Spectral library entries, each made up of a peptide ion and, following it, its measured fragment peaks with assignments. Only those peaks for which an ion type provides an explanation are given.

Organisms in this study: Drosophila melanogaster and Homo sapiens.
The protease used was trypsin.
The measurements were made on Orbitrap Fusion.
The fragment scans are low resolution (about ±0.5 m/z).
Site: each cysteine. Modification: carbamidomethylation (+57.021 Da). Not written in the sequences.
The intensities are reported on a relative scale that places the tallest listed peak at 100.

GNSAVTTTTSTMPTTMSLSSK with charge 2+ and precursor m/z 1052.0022
129.1 = 8 y1-18
172.0 = 8 b2
234.1 = 8 y2
241.1 = 13 b3-18
259.0 = 13 b3
302.0 = 8 a4
312.1 = 38 b4-18
321.1 = 15 y3
330.0 = 28 b4
401.1 = 12 a5
411.2 = 15 b5-18
416.2 = 7 y4-18
429.1 = 16 b5
513.2 = 16 b6-17
521.2 = 28 y5
522.1 = 9 y5 13C
530.2 = 11 b6
613.2 = 14 b7-18
753.3 = 11 y7
934.3 = 8 y9-17
951.3 = 100 y9
952.4 = 50 y9 13C
1082.4 = 17 y10
1183.5 = 14 y11
1184.5 = 8 y11 13C
1270.5 = 13 y12
1271.5 = 11 y12 13C
Reliability: 0.99

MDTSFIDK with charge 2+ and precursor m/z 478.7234
120.1 = 80 immonium F
129.2 = 100 y1-18
147.1 = 59 y1
219.1 = 35 a2
247.1 = 46 b2
262.1 = 59 y2
357.2 = 17 y3-18
375.2 = 36 y3
522.2 = 27 y4
564.1 = 18 b5-18
609.2 = 39 y5
710.2 = 60 y6
711.2 = 31 y6 13C
807.3 = 24 y7-18
825.3 = 70 y7
826.2 = 38 y7 13C
Reliability: 0.99

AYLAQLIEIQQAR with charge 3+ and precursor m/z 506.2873
136.2 = 42 immonium Y
157.2 = 4 y1-18
175.2 = 13 y1
207.2 = 45 a2
235.1 = 30 b2
246.2 = 11 y2
308.3 = 5 y5^2
348.2 = 22 b3
356.2 = 6 y3-18
374.3 = 28 y3
375.2 = 4 y3 13C
419.3 = 11 b4
484.3 = 6 y4-18
485.3 = 14 y4-17
502.3 = 62 y4
503.2 = 12 y4 13C
530.3 = 4 b5-17
547.3 = 16 b5
548.2 = 5 b5 13C
615.3 = 55 y5
616.3 = 14 y5 13C
660.3 = 20 b6
661.3 = 6 b6 13C
744.3 = 100 y6
745.3 = 28 y6 13C
857.4 = 26 y7
858.4 = 8 y7 13C
970.5 = 14 y8
971.5 = 5 y8 13C
Reliability: 0.99

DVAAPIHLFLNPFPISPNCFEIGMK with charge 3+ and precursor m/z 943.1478
120.0 = 39 immonium F
187.1 = 45 a2
215.1 = 31 b2
286.1 = 41 b3
357.1 = 17 b4
426.1 = 16 a5
448.1 = 18 y4
560.2 = 15 y5-17
577.3 = 25 y5
591.9 = 48 y10^2
645.0 = 42 b12^2
696.7 = 71 y12^2
704.3 = 15 b7
817.4 = 24 b8
818.9 = 17 y14^2
906.3 = 17 b17-18^2
964.3 = 26 b9
1077.4 = 30 b10
1078.5 = 25 b10 13C
1095.4 = 72 y9
1096.5 = 36 y9 13C
1182.4 = 50 y10
1183.4 = 19 y10 13C
1191.5 = 100 b11
1192.4 = 67 b11 13C
1392.6 = 20 y12
Reliability: 0.99

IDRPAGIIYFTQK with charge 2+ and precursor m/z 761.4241
120.0 = 47 immonium F
129.1 = 79 y1-18
136.0 = 48 immonium Y
147.1 = 55 y1
257.1 = 19 y2-18
275.1 = 17 y2
376.2 = 35 y3
385.1 = 30 b3
523.2 = 23 y4
647.3 = 26 y11^2
686.2 = 23 y5
723.4 = 29 b7
752.5 = 100 precursor-18^2
836.4 = 42 b8
999.4 = 35 b9
1000.4 = 18 b9 13C
1118.6 = 22 a10
1146.5 = 26 b10
1147.5 = 17 b10 13C
Reliability: 0.99